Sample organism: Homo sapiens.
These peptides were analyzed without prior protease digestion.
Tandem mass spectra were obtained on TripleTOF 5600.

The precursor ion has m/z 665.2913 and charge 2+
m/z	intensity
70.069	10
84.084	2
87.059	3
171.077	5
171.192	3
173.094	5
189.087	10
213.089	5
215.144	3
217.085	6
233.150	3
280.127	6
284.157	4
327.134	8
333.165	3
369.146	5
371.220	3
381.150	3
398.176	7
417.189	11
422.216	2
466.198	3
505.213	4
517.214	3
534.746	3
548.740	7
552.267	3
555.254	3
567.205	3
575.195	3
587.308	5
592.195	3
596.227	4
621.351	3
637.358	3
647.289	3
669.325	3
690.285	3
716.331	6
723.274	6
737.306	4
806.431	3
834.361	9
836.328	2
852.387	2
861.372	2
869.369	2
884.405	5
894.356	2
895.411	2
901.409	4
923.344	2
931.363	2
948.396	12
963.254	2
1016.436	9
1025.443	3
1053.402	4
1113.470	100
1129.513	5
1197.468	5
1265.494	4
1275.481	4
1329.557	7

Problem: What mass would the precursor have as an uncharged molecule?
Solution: 1328.568 Da, found by subtracting 1.00728 from the m/z and multiplying the difference by 2.

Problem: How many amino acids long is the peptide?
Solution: It contains 12 residues.

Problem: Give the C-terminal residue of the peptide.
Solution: F (phenylalanine).

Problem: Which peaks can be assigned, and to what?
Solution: 417.189 = y(3); 189.087 = a(2); 1016.436 = y(9); 548.740 = y(10)-NH3^2; 1329.557 = precursor; 280.127 = y(2); 716.331 = y(6); 596.227 = b(6)-H2O; 901.409 = y(8); 517.214 = b(10)-NH3^2

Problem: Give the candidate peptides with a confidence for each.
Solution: SEPDNAEGIHNF
Confidence in the match: 99%

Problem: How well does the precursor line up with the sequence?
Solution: A theoretical m/z of 665.2889 puts the error at +3.6 ppm.

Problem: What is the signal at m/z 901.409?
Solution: That's y(8) at m/z 901.409, in other words the last 8 residues (NAEGIHNF), charge 1+.

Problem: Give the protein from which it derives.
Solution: Dual E2 ubiquitin-conjugating enzyme/E3 ubiquitin-protein ligase BIRC6 (BIRC6, Q9NR09), residues 3152 to 3163.